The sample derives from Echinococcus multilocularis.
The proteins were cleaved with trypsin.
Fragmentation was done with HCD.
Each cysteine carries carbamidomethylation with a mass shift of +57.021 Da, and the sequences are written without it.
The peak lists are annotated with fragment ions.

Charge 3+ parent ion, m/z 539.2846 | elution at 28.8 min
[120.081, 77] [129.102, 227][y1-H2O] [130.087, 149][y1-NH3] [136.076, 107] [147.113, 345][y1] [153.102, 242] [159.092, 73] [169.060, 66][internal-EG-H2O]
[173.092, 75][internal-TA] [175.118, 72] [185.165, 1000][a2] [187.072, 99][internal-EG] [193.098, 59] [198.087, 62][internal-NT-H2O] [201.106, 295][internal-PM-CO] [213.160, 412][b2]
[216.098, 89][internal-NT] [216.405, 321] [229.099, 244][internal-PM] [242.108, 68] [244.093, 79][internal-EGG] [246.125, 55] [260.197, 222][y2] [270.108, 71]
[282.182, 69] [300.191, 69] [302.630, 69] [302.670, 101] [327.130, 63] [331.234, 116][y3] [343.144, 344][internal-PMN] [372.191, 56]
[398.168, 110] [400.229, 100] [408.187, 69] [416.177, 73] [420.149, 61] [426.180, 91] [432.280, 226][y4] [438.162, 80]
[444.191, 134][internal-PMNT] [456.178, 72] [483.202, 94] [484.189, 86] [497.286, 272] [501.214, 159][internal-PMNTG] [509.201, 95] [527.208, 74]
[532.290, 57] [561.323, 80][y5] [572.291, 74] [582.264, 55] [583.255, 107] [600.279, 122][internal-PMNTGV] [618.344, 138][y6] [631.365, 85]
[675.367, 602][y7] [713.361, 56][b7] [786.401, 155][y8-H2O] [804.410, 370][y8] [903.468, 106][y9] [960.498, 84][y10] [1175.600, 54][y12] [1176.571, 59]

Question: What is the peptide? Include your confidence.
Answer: VLPMNTGVEGGETALK (99%)

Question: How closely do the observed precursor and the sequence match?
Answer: Theoretical m/z 539.2835; mass error +2.0 ppm.

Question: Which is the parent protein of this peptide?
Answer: Ornithine aminotransferase (EmuJ_001032200, U6I0U1), residues 108 to 123.